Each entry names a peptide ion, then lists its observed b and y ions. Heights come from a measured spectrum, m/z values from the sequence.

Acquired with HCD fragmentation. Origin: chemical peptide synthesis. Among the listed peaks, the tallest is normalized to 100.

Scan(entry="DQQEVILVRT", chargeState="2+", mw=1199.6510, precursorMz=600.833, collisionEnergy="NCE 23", peaks=[(244.093, 73, "b2"), (276.167, 90, "y2"), (372.151, 37, "b3"), (375.235, 42, "y3"), (479.290, 38, "y8 2+"), (488.319, 87, "y4"), (501.194, 53, "b4"), (541.304, 38, "b9 2+"), (543.319, 5, "y9 2+"), (600.262, 47, "b5"), (601.403, 100, "y5"), (700.472, 71, "y6"), (713.346, 29, "b6"), (826.430, 19, "b7"), (829.514, 67, "y7"), (925.499, 25, "b8"), (957.573, 73, "y8")])

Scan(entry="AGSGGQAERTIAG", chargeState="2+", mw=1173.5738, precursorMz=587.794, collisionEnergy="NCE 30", peaks=[(129.066, 24, "b2"), (147.076, 51, "y2"), (216.098, 33, "b3"), (273.119, 14, "b4"), (330.141, 21, "b5"), (407.694, 12, "b9 2+"), (458.218, 78, "b10 2+"), (514.760, 20, "b11 2+"), (517.309, 31, "y5"), (523.765, 10, "y11 2+"), (550.278, 13, "b12 2+"), (646.352, 44, "y6"), (717.389, 100, "y7"), (814.380, 14, "b9"), (845.448, 40, "y8"), (902.469, 56, "y9"), (915.428, 55, "b10"), (959.490, 49, "y10"), (1028.512, 35, "b11"), (1046.522, 14, "y11"), (1103.544, 9, "y12")])

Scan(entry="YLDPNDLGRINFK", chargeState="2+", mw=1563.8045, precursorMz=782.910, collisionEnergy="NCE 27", peaks=[(147.113, 3, "y1"), (277.155, 6, "b2"), (294.181, 4, "y2"), (392.182, 9, "b3"), (408.224, 2, "y3"), (521.308, 1, "y4"), (579.301, 2, "b10 2+"), (587.322, 100, "y10 2+"), (603.277, 1, "b5"), (636.323, 3, "b11 2+"), (644.836, 27, "y11 2+"), (701.378, 4, "y12 2+"), (709.857, 2, "b12 2+"), (718.304, 3, "b6"), (734.431, 6, "y6"), (831.388, 1, "b7"), (847.515, 9, "y7"), (962.542, 3, "y8"), (1044.511, 1, "b9"), (1076.585, 2, "y9"), (1157.595, 2, "b10"), (1173.637, 16, "y10"), (1271.638, 4, "b11"), (1288.664, 7, "y11")])

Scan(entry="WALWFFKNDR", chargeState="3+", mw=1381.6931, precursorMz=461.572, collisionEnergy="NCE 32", peaks=[(175.119, 56, "y1"), (258.124, 13, "b2"), (371.208, 11, "b3"), (404.189, 45, "y3"), (413.714, 34, "y6 2+"), (506.754, 55, "y7 2+"), (532.284, 63, "y4"), (563.296, 19, "y8 2+"), (598.814, 32, "y9 2+"), (679.352, 95, "y5"), (826.421, 100, "y6"), (1012.500, 41, "y7")])

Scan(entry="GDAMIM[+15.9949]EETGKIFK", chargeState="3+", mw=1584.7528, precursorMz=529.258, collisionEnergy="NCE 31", peaks=[(147.113, 39, "y1"), (173.056, 44, "b2"), (244.093, 62, "b3"), (294.181, 31, "y2"), (375.133, 3, "b4"), (407.265, 7, "y3"), (549.779, 78, "y9 2+"), (592.382, 14, "y5"), (606.321, 100, "y10 2+"), (671.841, 35, "y11 2+"), (693.429, 34, "y6"), (707.359, 34, "y12 2+"), (822.472, 22, "y7"), (951.515, 59, "y8"), (1098.550, 28, "y9")])